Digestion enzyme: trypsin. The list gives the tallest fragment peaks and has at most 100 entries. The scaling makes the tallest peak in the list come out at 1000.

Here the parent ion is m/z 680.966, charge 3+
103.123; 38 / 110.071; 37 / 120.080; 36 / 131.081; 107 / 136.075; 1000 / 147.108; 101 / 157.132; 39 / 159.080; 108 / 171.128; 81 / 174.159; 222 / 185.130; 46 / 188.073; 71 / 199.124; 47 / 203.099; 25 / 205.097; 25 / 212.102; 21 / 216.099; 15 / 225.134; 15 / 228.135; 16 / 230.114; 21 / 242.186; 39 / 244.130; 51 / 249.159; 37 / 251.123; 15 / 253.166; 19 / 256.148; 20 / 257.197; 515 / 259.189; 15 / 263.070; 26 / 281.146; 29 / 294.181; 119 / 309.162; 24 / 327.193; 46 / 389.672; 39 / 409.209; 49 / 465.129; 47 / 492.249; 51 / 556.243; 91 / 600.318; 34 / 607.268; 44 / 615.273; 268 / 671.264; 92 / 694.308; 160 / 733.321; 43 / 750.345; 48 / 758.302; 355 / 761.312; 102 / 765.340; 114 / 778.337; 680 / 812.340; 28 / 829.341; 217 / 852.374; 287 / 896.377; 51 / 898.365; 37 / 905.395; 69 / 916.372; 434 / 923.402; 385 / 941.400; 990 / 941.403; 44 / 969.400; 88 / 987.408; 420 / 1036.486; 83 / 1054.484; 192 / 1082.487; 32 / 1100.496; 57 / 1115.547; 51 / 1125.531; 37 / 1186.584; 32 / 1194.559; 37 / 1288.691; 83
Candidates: {"KQDNEYYIASASDM(ox)DFK": "high"}
Chemical formula: C88H129N21O33S; Calculated mass: 2039.8782 Da; Share of listed intensity explained: 70%; Cleavages seen: 11 of 16; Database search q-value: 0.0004; Precursor neutral mass: 2039.876 Da; Order not shown by the fragments: K1-E5, F16-K17
Annotation: 120.080: b(2)-H2O^2 | 136.075: immonium Y | 157.132: internal-IA-CO | 185.130: internal-IA | 212.102: internal-ASA-H2O | 230.114: internal-ASA | 263.070: internal-DM(ox) | 294.181: y(2) | 389.672: b(6)^2 | 409.209: y(3) | 465.129: internal-SDM(ox)D | 492.249: y(4)-CH4SO | 556.243: y(4) | 607.268: y(5)-CH4SO | 615.273: b(5) | 671.264: y(5) | 694.308: y(6)-CH4SO | 750.345: a(6) | 758.302: y(6) | 761.312: b(6)-NH3 | 765.340: y(7)-CH4SO | 778.337: b(6) | 829.341: y(7) | 852.374: y(8)-CH4SO | 898.365: y(8)-H2O | 916.372: y(8) | 941.400: b(7) | 969.400: y(9)-H2O | 987.408: y(9) | 1054.484: b(8) | 1082.487: y(10)-H2O | 1100.496: y(10) | 1125.531: b(9)